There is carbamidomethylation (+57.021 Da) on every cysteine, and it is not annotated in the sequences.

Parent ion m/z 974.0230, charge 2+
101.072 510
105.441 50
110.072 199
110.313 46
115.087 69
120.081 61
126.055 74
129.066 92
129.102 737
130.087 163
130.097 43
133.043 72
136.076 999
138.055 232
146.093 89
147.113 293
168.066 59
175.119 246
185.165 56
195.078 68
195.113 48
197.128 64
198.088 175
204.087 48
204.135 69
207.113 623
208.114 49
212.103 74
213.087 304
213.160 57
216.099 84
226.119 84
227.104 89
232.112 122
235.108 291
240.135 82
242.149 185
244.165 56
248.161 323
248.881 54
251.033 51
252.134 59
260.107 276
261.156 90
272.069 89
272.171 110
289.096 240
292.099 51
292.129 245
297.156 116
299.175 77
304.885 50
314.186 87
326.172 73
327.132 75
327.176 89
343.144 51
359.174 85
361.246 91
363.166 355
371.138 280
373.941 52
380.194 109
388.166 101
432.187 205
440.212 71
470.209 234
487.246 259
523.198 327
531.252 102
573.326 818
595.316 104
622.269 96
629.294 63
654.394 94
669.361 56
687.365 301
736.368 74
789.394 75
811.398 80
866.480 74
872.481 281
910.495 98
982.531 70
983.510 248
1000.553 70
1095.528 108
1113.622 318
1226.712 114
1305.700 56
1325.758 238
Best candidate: AYQCVVLLQGKNPDITK (prob. 99%)
Theoretical neutral mass: 1946.0295 Da; Explained intensity: 64%; Bond coverage: 13 of 16; Protein match: Arginine--tRNA ligase, cytoplasmic (RARS1, P54136); Position in protein: 290-306; Organism: Homo sapiens
Peak annotations: 147.113: y1, 248.161: y2, 361.246: y3, 573.326: y5, 687.365: y6, 872.481: y8, 1000.553: y9, 1113.622: y10, 1226.712: y11, 235.108: b2, 363.166: b3, 523.198: b4, 622.269: b5, 129.102: y1-H2O, 130.087: y1-NH3, 669.361: y6-H2O, 982.531: y9-H2O, 983.510: y9-NH3, 654.394: y12-H2O(2+), 207.113: a2, 185.165: int(VL-CO), 212.103: int(NP), 213.087: int(PD), 213.160: int(VL), 232.112: int(CV-CO), 242.149: int(LQ), 260.107: int(CV), 289.096: int(QC), 292.129: int(YQ), 326.172: int(PDI), 327.132: int(NPD), 359.174: int(CVV), 388.166: int(QCV), 440.212: int(NPDI), 101.072: immonium Q, 133.043: immonium C(cam), 136.076: immonium Y, 208.114: a2+i

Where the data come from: Biological source: Homo sapiens. The sample: strain: HUVEC (primary human umbilical vein endothelial cells); material: endothelial cells; treatment: interleukin 1-beta; extract: cytoplasmic fraction; method: Q Exactive, data-dependent acquisition, label-free. Enzymatic digestion was performed using trypsin. Precursors were fragmented using HCD.